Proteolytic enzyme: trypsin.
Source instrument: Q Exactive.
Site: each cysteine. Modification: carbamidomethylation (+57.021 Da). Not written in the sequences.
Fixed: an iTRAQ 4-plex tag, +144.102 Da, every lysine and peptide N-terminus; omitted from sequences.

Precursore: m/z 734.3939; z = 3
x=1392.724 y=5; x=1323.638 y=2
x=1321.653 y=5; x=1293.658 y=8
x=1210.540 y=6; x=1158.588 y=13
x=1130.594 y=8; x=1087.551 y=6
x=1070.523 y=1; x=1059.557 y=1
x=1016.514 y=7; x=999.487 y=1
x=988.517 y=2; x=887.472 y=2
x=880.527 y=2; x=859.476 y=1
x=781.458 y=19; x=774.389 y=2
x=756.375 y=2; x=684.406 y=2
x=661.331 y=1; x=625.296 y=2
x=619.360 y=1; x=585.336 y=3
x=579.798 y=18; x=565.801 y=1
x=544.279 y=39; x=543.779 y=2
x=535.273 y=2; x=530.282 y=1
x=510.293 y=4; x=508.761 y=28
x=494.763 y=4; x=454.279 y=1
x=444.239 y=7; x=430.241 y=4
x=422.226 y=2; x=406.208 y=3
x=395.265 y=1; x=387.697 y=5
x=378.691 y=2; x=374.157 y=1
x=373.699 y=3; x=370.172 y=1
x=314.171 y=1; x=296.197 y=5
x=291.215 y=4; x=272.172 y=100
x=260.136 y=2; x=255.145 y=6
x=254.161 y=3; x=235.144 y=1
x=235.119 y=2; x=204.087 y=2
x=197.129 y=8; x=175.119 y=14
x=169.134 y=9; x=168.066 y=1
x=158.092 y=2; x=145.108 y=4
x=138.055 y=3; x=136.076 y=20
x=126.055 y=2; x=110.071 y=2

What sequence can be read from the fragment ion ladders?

The precursor sits at m/z 734.3939 with charge 3+, so the neutral mass is 2200.160 Da.

y series | from C-terminus | start H2O + H+ (19.018):
y1 175.119: +156.101 = R
y2 272.172: +97.053 = P
y 585.336: +313.164 = a gap (residues unknown)
y 684.406: +99.070 = V
y 781.458: +97.052 = P
y 880.527: +99.069 = V
MH+ minus the last y ion: 1320.64 = a gap (residues unknown)

The b ions, taken from the N-terminus, build up from a proton (1.007):
b1 260.136: +259.129 = D with the terminal +144.10
b 774.389: +514.253 = a gap (residues unknown)
b 887.472: +113.083 = L/I
b 1016.514: +129.042 = E
b 1087.551: +71.037 = A
b 1158.588: +71.037 = A
b 1321.653: +163.065 = Y

Partial sequence: D[514.253]LEAAYVPV[313.164]PR. L stands for leucine or isoleucine, which have the same mass.

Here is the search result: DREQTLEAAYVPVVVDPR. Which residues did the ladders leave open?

REQT weighs 514.250, for the gap of 514.253.
VVD weighs 313.164, for the gap of 313.164.
Whole peptide: calculated 2200.161 Da, measured 2200.160.

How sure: very strong
Ions assigned: 136.076 = immonium Y | 145.108 = tag ion | 158.092 = y1-17 | 169.134 = int VP-28 | 175.119 = y1 | 197.129 = int VP | 254.161 = y2-18 | 255.145 = y2-17 | 260.136 = b1 | 272.172 = y2 | 296.197 = int VPV | 314.171 = int LEA | 370.172 = y3-17 | 378.691 = b5-18^2+ | 387.697 = b5^2+ | 395.265 = int VPVV | 444.239 = b6^2+ | 508.761 = b7^2+ | 510.293 = int PVVVD | 535.273 = b8-18^2+ | 544.279 = b8^2+ | 579.798 = b9^2+ | 585.336 = y5 | 661.331 = b10^2+ | 684.406 = y6 | 756.375 = b5-18 | 774.389 = b5 | 781.458 = y7 | 859.476 = a6 | 880.527 = y8 | 887.472 = b6 | 988.517 = a7 | 999.487 = b7-17 | 1016.514 = b7 | 1059.557 = a8 | 1070.523 = b8-17 | 1087.551 = b8 | 1130.594 = a9 | 1158.588 = b9 | 1293.658 = a10 | 1321.653 = b10